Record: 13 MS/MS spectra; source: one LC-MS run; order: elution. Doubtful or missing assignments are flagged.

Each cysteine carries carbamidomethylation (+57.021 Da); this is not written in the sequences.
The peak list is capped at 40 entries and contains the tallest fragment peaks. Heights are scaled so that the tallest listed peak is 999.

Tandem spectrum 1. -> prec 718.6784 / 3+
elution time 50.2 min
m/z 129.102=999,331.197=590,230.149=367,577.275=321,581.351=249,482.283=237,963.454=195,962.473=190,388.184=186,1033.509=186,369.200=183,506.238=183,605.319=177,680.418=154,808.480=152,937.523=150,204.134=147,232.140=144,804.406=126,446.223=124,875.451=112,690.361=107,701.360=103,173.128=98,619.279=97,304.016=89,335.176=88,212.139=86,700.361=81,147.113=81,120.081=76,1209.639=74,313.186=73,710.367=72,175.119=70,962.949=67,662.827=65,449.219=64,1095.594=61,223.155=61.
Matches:
1) TKTN(deam)GNDKNFASANIAGNMGK [very likely]
Mass error: -1.7 ppm
Matched intensity: 60%
Bonds covered: 14 of 20
Annotated peaks: y1-H2O (129.102), b3 (331.197), b2 (230.149), y6 (577.275), y10 (962.473), y11 (1033.509), y5 (506.238), y2 (204.134), y8 (804.406), b4 (446.223), y9 (875.451), y7 (690.361), y3 (335.176), b2-H2O (212.139), y1 (147.113), imm(F) (120.081), b3-H2O (313.186), y19 2+ (962.949), y4 (449.219)

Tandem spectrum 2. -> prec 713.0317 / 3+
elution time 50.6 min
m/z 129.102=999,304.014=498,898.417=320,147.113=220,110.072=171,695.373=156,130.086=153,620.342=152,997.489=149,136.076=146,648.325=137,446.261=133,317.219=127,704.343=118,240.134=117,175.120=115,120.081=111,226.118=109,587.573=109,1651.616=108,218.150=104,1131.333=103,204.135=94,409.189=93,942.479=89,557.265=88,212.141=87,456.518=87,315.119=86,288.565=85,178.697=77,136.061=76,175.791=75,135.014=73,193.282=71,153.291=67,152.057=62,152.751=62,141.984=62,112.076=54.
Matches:
1) KEQINVANDKVSYSN(deam)EVAK [very likely]
Mass error: +1.6 ppm
Matched intensity: 53%
Bonds covered: 7 of 18
Annotated peaks: y1-H2O (129.102), y8 (898.417), y1 (147.113), b6-NH3 (695.373), y1-NH3 (130.086), b11 2+ (620.342), y9 (997.489), imm(Y) (136.076), y6 (648.325), y4 (446.261), y3 (317.219), y13-H2O 2+ (704.343), b2-H2O (240.134), y2 (218.150)

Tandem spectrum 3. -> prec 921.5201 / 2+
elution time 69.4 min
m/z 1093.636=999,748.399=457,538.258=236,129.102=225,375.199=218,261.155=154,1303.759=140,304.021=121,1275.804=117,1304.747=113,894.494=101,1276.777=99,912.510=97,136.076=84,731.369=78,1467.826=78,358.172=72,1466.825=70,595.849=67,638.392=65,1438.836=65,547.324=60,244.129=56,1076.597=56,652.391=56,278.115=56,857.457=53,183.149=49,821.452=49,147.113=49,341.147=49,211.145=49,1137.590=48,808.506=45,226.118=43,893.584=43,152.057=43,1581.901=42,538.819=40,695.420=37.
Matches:
1) KAPIREILGDPIYNNK as its M+1 isotope [near certain]
Matched intensity: 74%
Bonds covered: 9 of 15
Annotated peaks: b10 (1093.636), y6 (748.399), y4 (538.258), y1-H2O (129.102), y3 (375.199), y2 (261.155), parent-NH3 2+ (912.510), imm(Y) (136.076), y6-NH3 (731.369), b13 13C (1467.826), y3-NH3 (358.172), b13 (1466.825), b11 2+ (595.849), a13 (1438.836), b10 2+ (547.324), y2-NH3 (244.129), b12 2+ (652.391), int(YN) (278.115), int(PI-CO) (183.149), y14 2+ (821.452), y1 (147.113), int(PI) (211.145), b7 (808.506), b6 (695.420)

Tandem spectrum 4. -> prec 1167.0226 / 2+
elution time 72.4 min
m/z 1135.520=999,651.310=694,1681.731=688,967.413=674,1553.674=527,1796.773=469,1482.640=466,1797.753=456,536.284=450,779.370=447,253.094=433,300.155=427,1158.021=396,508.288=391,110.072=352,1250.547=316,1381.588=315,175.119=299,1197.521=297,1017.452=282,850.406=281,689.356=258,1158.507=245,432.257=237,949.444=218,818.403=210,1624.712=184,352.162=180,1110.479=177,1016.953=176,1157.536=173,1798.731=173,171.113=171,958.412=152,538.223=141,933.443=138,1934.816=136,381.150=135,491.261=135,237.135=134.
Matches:
1) IGEVHDGAATMDWMEQEKER as its M+1 isotope [near certain]
Matched intensity: 84%
Bonds covered: 16 of 19
Annotated peaks: y8 (1135.520), b6 (651.310), y14 (1681.731), y16 2+ (967.413), y12 (1553.674), y15 (1796.773), y11 (1482.640), b5 (536.284), b8 (779.370), int(HD) (253.094), b3 (300.155), a5 (508.288), imm(H) (110.072), y9 (1250.547), y10 (1381.588), y1 (175.119), b12 (1197.521), y17 2+ 13C (1017.452), b9 (850.406), y5 (689.356), y3 (432.257), y7 (949.444), y6 (818.403), y13 (1624.712), int(VHD) (352.162), y17 2+ (1016.953), b2 (171.113), y16-H2O 2+ (958.412), b10-H2O (933.443), int(HDGA) (381.150), int(VH) (237.135)

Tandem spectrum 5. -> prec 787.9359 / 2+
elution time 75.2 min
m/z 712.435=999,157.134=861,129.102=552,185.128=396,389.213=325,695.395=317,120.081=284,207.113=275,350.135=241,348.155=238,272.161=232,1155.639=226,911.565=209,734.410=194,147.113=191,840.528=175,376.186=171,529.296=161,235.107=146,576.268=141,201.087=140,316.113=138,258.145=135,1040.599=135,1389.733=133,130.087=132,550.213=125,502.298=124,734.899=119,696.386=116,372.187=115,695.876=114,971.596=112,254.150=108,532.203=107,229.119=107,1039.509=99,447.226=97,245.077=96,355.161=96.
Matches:
1) AISFDEAKPLINQK as its M+1 isotope [near certain]
Matched intensity: 73%
Bonds covered: 10 of 13
Annotated peaks: y6 (712.435), a2 (157.134), y1-H2O (129.102), b2 (185.128), y3 (389.213), imm(F) (120.081), int(SF-CO) (207.113), int(SFD) (350.135), b3 (272.161), y10 (1155.639), y8 (911.565), y1 (147.113), y7 (840.528), int(SF) (235.107), int(EA) (201.087), int(DEA) (316.113), y2-NH3 (258.145), y9 (1040.599), y12 (1389.733), y1-NH3 (130.087), y4 (502.298), y3-NH3 (372.187), b3-H2O (254.150), int(DE) (245.077)

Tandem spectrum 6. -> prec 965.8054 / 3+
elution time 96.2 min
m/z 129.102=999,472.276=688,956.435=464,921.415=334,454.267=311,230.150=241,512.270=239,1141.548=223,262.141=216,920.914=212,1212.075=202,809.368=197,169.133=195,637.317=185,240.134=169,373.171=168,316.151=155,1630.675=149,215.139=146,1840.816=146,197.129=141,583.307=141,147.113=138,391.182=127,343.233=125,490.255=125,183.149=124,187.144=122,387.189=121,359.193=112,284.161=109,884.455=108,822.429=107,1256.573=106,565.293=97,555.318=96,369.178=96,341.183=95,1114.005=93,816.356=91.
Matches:
1) ITKEPVSLDAPIGSDDDGKFGDFVEDK as its M+1 isotope [near certain]
Matched intensity: 86%
Bonds covered: 15 of 26
Annotated peaks: y1-H2O (129.102), b4 (472.276), y8 (956.435), y17 2+ 13C (921.415), b4-H2O (454.267), int(TK) (230.150), int(PVSLD) (512.270), y10 (1141.548), y2 (262.141), y17 2+ (920.914), y23 2+ (1212.075), y7 (809.368), y5 (637.317), y3-H2O (373.171), int(SLD) (316.151), y15 (1630.675), b2 (215.139), y17 (1840.816), b2-H2O (197.129), int(PVSLDA) (583.307), y1 (147.113), y3 (391.182), b3 (343.233), y4 (490.255), a2 (187.144), int(SLDA) (387.189), int(TKE) (359.193), int(PVS) (284.161), y11 (1256.573), int(TKE-H2O) (341.183), y21 2+ (1114.005)

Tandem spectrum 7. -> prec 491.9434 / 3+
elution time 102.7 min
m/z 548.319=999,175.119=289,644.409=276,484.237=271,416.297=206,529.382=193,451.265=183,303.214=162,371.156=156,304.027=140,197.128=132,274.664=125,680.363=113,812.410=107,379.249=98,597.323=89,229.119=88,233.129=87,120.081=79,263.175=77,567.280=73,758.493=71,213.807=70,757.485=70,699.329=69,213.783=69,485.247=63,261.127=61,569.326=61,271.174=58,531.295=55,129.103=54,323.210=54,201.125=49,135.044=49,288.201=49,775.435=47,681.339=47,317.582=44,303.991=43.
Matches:
1) IPSGEITNLPYLR as its M+1 isotope [near certain]
Matched intensity: 52%
Bonds covered: 9 of 12
Annotated peaks: y4 (548.319), y1 (175.119), b5 (484.237), y3 (451.265), int(PSGE) (371.156), y4 2+ (274.664), y12 2+ (680.363), b8 (812.410), b6 (597.323), a6 (569.326), y2-NH3 (271.174), y4-NH3 (531.295), y2 (288.201), y6 (775.435)

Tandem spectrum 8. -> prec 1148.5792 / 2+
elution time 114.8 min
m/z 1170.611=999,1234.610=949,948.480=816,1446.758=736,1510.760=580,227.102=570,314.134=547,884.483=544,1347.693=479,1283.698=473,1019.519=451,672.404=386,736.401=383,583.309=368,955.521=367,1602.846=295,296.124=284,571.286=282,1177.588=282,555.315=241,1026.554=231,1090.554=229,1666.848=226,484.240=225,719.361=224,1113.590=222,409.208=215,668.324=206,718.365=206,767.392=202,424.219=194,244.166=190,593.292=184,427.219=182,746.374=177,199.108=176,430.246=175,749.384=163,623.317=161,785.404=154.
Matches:
1) TTPESLGVYLGSAAPDLSTM(ox)IR as its M+1 isotope [very likely]
Matched intensity: 69%
Bonds covered: 8 of 21
Annotated peaks: y12-CH4SO (1170.611), y12 (1234.610), y14-CH4SO (1446.758), y14 (1510.760), int(PES) (314.134), y8-CH4SO (884.483), y13-CH4SO (1283.698), y9 (1019.519), y6-CH4SO (672.404), y6 (736.401), int(PESLGV) (583.309), y9-CH4SO (955.521), y16-CH4SO (1602.846), int(PES-H2O) (296.124), y11 (1177.588), y10-CH4SO (1026.554), y10 (1090.554), y16 (1666.848), int(PESLG) (484.240), y11-CH4SO (1113.590), b7-H2O (668.324), b8-H2O (767.392), int(PESL) (427.219), y5 (623.317), b8 (785.404)

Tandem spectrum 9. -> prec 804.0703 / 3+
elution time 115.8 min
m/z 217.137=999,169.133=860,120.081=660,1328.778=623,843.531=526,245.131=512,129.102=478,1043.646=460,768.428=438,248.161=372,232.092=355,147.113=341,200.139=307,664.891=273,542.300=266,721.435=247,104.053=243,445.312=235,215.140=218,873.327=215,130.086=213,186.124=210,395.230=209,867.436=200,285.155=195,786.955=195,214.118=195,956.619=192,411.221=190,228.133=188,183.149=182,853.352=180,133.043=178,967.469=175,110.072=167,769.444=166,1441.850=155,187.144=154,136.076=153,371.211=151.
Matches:
1) IMATITTTDFN(deam)DDKSLVFFTK as its M+1 isotope [likely]
Annotated peaks: a2 (217.137), imm(F) (120.081), b2 (245.131), y1-H2O (129.102), y2 (248.161), y1 (147.113), y4 (542.300), imm(M) (104.053), y1-NH3 (130.086), y3 (395.230)

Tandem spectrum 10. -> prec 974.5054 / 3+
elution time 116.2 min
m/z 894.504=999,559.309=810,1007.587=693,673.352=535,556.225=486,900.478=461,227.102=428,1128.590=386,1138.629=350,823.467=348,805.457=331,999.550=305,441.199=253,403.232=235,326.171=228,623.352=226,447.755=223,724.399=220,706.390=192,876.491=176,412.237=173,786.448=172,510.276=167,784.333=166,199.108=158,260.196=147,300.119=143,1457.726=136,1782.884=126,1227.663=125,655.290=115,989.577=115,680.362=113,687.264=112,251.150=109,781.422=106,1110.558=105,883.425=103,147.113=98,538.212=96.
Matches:
1) IHTSAITVAIMPEVDDVEVNINPSDLK as its M+1 isotope [near certain]
Matched intensity: 89%
Bonds covered: 15 of 26
Annotated peaks: b9 (894.504), y5 (559.309), b10 (1007.587), y6 (673.352), int(PEVDD) (556.225), y8 (900.478), int(PE) (227.102), y10 (1128.590), b11 (1138.629), b8 (823.467), b8-H2O (805.457), y9 (999.550), int(PEVD) (441.199), b8-H2O 2+ (403.232), int(PEV) (326.171), b6 (623.352), b9 2+ (447.755), b7 (724.399), b7-H2O (706.390), b9-H2O (876.491), b8 2+ (412.237), int(PE-CO) (199.108), y2 (260.196), int(PSD) (300.119), y16 (1782.884), y11 (1227.663), int(PEVDDV) (655.290), b10-H2O (989.577), b2 (251.150), y16-NH3 2+ (883.425), y1 (147.113)

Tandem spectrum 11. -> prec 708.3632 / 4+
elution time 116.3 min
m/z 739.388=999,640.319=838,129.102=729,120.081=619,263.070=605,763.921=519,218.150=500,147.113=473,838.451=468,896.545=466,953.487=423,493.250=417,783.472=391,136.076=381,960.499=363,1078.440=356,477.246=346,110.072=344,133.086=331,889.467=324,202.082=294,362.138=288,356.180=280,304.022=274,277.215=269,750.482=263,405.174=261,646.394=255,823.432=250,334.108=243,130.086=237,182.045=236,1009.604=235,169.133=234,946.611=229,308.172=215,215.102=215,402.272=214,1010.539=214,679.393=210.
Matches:
1) AVHNAFVVDMAM(ox)GGSTNTILHMLAIAK as its M+2 isotope [toss-up]
2) AVHNAFVVDM(ox)AMGGSTNTILHMLAIAK as its M+2 isotope [toss-up]
Annotated peaks, assuming the first: b7 (739.388), b6 (640.319), y1-H2O (129.102), imm(F) (120.081), y15 2+ (763.921), y2 (218.150), y1 (147.113), b8 (838.451), y8 (896.545), b9 (953.487), b5 (493.250), b9 2+ (477.246), imm(H) (110.072), int(GGS) (202.082), y6 (646.394), y1-NH3 (130.086), b3 (308.172), int(VD) (215.102), y4 (402.272)

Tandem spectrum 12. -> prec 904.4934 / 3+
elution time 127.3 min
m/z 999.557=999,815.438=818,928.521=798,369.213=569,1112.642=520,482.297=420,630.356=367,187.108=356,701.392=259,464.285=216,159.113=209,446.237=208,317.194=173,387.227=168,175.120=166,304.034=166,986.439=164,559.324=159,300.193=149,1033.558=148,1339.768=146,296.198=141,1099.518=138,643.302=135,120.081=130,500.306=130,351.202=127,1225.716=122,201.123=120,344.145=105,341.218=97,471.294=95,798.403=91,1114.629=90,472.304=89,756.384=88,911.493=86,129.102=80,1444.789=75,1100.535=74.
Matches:
1) SVLSIIN(deam)DIADQTNLLALNAAIEAAR as its M+1 isotope [likely]
2) SVLSIINDIADQ(deam)TNLLALNAAIEAAR as its M+1 isotope [long shot]
Annotated peaks, assuming the first: y10 (999.557), y8 (815.438), y9 (928.521), b4-H2O (369.213), y11 (1112.642), b5-H2O (482.297), y6 (630.356), b2 (187.108), y7 (701.392), a2 (159.113), y4 (446.237), y3 (317.194), b4 (387.227), y1 (175.120), y5 (559.324), b3 (300.193), y13 (1339.768), b5 (500.306), y7 2+ (351.202), y12 (1225.716), int(LS) (201.123), int(IN(deam)D) (344.145), int(NLL) (341.218), y8-NH3 (798.403), y9-NH3 (911.493)

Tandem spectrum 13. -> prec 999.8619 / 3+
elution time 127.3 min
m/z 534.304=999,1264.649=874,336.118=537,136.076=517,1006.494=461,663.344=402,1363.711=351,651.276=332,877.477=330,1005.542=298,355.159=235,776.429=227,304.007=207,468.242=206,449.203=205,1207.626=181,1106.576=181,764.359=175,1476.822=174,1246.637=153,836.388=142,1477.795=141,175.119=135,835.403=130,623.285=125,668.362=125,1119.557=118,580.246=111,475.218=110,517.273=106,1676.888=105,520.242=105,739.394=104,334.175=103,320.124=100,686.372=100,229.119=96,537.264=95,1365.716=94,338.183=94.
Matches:
1) N(deam)GYLMAIAPTSSISILVGTTQTIEPVYR as its M+1 isotope [very likely]
Matched intensity: 73%
Bonds covered: 18 of 27
Annotated peaks: y4 (534.304), y11 (1264.649), b3 (336.118), imm(Y) (136.076), y5 (663.344), y12 (1363.711), b6 (651.276), y7 (877.477), y8 (1005.542), y6 (776.429), b4 (449.203), y10 (1207.626), y9 (1106.576), b7 (764.359), y13 (1476.822), y11-H2O (1246.637), y1 (175.119), b8 (835.403), a6 (623.285), b5 (580.246), y4-NH3 (517.273), int(GYL) (334.175), y2 (338.183)

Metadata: The sample originates from Helicobacter cinaedi CCUG 18818 = ATCC BAA-847. Conditions of this sample: strain: ATCC BAA-847. Digest: trypsin. Instrument = Q Exactive HF.